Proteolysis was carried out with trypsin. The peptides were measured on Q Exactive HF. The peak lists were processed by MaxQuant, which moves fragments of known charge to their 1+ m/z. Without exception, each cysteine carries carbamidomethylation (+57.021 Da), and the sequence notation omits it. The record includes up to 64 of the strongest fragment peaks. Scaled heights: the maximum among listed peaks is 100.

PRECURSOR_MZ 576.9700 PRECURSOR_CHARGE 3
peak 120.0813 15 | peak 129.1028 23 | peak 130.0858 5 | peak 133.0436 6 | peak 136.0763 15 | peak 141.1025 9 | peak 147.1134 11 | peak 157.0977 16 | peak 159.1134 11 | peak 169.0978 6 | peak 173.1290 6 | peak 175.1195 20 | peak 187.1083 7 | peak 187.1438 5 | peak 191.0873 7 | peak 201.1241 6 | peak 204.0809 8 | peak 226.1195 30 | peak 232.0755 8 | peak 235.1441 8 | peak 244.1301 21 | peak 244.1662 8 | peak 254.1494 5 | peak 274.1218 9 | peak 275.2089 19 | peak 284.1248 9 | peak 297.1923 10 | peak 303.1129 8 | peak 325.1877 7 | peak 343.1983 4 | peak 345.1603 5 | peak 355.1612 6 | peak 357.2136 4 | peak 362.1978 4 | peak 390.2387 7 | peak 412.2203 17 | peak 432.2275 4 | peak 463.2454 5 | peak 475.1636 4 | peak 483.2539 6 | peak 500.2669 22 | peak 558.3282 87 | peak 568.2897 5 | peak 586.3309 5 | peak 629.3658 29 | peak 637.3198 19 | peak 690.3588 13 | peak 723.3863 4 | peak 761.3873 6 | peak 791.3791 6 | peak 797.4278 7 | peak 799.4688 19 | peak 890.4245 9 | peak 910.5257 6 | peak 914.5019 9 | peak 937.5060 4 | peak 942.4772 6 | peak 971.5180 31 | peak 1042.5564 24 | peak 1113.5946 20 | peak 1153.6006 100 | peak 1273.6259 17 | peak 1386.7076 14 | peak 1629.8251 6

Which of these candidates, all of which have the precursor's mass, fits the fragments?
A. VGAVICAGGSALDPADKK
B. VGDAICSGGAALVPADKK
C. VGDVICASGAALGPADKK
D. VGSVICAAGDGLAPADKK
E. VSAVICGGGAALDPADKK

Candidate D, VGSVICAAGDGLAPADKK. Number of matched b and y ions: 6 for A, 7 for B, 7 for C, 17 for D and 8 for E.

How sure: 99%
Peaks accounted for:
a2 129.1028
y1-NH3 130.0858
Imm-C(cam) 133.0436
int. AP-CO 141.1025
y1 147.1134
b2 157.0977
int. AP 169.0978
y3-NH3^2+ 187.1083
int. CA-CO 204.0809
b3-H2O 226.1195
int. CA 232.0755
b3 244.1301
int. IC 274.1218
y2 275.2089
int. PAD 284.1248
int. CAA 303.1129
b4-H2O 325.1877
b4 343.1983
int. ICA 345.1603
int. APAD 355.1612
int. GSVI 357.2136
y3 390.2387
int. PADK 412.2203
y5 558.3282
y6 629.3658
y13^2+ 637.3198
y8 799.4688
y9 914.5019
y10 971.5180
y11 1042.5564
y12 1113.5946
y13 1273.6259
y14 1386.7076
y17 1629.8251